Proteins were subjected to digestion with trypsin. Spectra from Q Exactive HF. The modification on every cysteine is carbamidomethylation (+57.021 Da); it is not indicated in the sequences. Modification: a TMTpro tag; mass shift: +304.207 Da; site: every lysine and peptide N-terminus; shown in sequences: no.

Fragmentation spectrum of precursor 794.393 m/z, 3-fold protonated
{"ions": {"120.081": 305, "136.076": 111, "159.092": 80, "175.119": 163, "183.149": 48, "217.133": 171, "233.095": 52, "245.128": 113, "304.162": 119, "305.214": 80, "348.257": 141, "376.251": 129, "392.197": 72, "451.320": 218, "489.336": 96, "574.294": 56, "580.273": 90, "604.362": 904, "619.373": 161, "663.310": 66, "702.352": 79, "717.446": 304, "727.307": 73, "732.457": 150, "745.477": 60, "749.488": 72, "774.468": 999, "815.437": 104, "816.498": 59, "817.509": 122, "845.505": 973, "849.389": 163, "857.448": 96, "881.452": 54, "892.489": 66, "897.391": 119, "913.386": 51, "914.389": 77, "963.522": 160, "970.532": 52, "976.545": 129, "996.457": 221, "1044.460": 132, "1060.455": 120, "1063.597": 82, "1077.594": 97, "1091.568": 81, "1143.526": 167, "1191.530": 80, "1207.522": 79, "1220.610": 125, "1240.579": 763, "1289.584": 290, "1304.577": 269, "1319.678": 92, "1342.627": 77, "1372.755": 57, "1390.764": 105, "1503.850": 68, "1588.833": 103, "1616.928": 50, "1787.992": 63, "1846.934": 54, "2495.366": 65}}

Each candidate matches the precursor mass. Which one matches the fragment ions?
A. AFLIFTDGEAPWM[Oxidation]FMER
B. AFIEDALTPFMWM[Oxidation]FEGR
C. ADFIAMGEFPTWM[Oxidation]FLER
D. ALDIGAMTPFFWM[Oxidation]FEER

D = ALDIGAMTPFFWM[Oxidation]FEER.

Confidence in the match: 98%
Matched peaks:
120.081,imm(F)
159.092,imm(W)
175.119,y1+
217.133,internal-PF-CO
233.095,internal-MT
245.128,internal-PF
304.162,y2+
305.214,tag ion
348.257,a1+
376.251,b1+
392.197,internal-PFF
489.336,b2+
580.273,y4+
604.362,b3+
663.310,y5-CH4SO+
717.446,b4+
727.307,y5+
774.468,b5+
817.509,a6+
845.505,b6+
849.389,y6-CH4SO+
913.386,y6+
976.545,b7+
996.457,y7-CH4SO+
1060.455,y7+
1077.594,b8+
1143.526,y8-CH4SO+
1207.522,y8+
1240.579,y9-CH4SO+
1304.577,y9+